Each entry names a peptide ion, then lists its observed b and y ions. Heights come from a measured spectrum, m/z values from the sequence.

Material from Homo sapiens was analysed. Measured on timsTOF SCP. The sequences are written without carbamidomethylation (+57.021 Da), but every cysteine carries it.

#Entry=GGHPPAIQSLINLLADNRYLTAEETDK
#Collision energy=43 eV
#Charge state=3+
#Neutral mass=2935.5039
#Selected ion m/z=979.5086
m/z (Th)	rel. int.	Annotation
252.11	503	b3
349.16	999	b4
363.19	586	y3
492.23	892	y4
1246.16	74	y22^2+

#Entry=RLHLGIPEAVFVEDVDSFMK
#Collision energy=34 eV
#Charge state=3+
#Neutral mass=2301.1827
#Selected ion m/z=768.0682
m/z (Th)	rel. int.	Annotation
278.15	363	y2
289.18	323	b5^2+
345.72	576	b6^2+
407.25	345	b3
425.22	352	y3
458.77	547	b8^2+
494.29	999	b9^2+
512.25	220	y4
520.34	462	b4
543.82	978	b10^2+
577.36	288	b5
617.36	512	b11^2+
627.28	203	y5
666.89	370	b12^2+
690.44	398	b6
726.35	135	y6
731.41	384	b13^2+
806.88	370	y14^2+
841.38	327	y7
916.54	71	b8
970.42	153	y8
987.57	192	b9
1069.49	192	y9
1086.64	110	b10
1216.56	206	y10
1315.62	217	y11

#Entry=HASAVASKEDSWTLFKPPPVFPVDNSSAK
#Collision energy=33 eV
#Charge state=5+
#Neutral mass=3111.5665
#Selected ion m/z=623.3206
m/z (Th)	rel. int.	Annotation
367.17	611	b4
409.21	645	y8^2+
466.24	335	b5
482.74	616	y9^2+
498.74	572	b10^2+
506.26	480	y5
532.27	349	y10^2+
537.28	407	b6
621.28	960	y6
624.31	262	b7
629.33	422	y12^2+
635.30	456	b12^2+
720.35	422	y7
742.36	562	b14^2+
815.90	606	b15^2+
817.41	999	y8
879.94	359	b16^2+
881.45	364	b9
964.47	102	y9
996.47	621	b10
1063.54	228	y10